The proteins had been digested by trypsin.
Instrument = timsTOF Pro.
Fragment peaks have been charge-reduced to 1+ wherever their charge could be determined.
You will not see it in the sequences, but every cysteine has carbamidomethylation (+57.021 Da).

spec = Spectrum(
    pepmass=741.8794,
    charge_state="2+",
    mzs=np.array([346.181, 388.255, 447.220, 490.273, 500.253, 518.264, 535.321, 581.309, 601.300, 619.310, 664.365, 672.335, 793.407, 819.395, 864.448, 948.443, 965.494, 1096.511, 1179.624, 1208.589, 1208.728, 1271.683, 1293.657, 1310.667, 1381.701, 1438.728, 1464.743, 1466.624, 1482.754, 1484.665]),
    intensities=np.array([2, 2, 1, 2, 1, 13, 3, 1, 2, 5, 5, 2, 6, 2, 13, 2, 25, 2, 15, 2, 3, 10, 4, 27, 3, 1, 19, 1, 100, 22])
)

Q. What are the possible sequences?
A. TAMK[hydroxyisobutyryl]TAEEFLQK, probability 90%

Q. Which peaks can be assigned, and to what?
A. {"precursor": 1482.754, "y10": 1310.667, "y8": 965.494, "y9": 1179.624, "y7": 864.448, "b4": 518.264, "y6": 793.407, "b5": 619.310, "y5": 664.365, "y11": 1381.701, "y4": 535.321, "b8": 948.443, "b5-H2O": 601.300, "y3": 388.255, "b6-H2O": 672.335, "int MK[hydroxyisobutyryl]": 346.181, "b10": 1208.589, "b7": 819.395, "y9-H2O++": 581.309, "b4-H2O": 500.253}

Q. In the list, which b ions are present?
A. b4, b5, b7, b8 and b10.

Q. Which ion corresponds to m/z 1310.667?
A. The ion observed at m/z 1310.667 is y10. It represents the last 10 residues (MKTAEEFLQK), charge 1+.

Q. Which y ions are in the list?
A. y3, y4, y5, y6, y7, y8, y9, y10 and y11.

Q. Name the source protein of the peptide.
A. Scinderin (Scin, Q60604), residues 308 to 319.